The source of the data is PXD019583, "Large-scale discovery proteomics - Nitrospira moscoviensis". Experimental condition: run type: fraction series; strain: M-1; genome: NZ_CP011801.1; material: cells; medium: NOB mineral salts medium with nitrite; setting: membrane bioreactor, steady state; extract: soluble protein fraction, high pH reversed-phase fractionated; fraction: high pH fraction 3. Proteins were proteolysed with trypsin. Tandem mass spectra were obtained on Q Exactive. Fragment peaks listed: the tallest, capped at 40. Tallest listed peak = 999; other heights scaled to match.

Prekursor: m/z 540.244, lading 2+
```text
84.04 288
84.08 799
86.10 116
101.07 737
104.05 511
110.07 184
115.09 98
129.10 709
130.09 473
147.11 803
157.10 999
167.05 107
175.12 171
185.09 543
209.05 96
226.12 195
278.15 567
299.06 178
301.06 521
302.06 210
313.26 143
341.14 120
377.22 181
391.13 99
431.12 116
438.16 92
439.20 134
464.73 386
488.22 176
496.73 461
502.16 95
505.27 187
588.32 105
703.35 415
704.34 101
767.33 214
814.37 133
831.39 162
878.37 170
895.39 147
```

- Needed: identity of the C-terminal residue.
  Lysine [K].

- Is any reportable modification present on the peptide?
  Reportable modification: yes; oxidation on M5.

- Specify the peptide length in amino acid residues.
  A total of 10 residues.

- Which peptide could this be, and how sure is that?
  SPQDM[Oxidation]GAVMK (high, 99%)

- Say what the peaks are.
  147.11,y1+
278.15,y2+
377.22,y3+
505.27,y5+
767.33,y7+
895.39,y8+
496.73,y9++
185.09,b2+
129.10,y1-H2O+
130.09,y1-NH3+
588.32,y6-CH4SO+
703.35,y7-CH4SO+
831.39,y8-CH4SO+
878.37,y8-NH3+
439.20,y8-H2O++
464.73,y9-CH4SO++
488.22,y9-NH3++
157.10,a2+
226.12,int PQ
341.14,int PQD
391.13,int QDM[Oxidation]
84.04,imm. Q-NH3
84.08,imm. K-NH3
101.07,imm. Q
104.05,imm. M

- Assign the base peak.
  That peak, m/z 157.10, is a2+: the first 2 residues (SP), charge 1+, minus CO.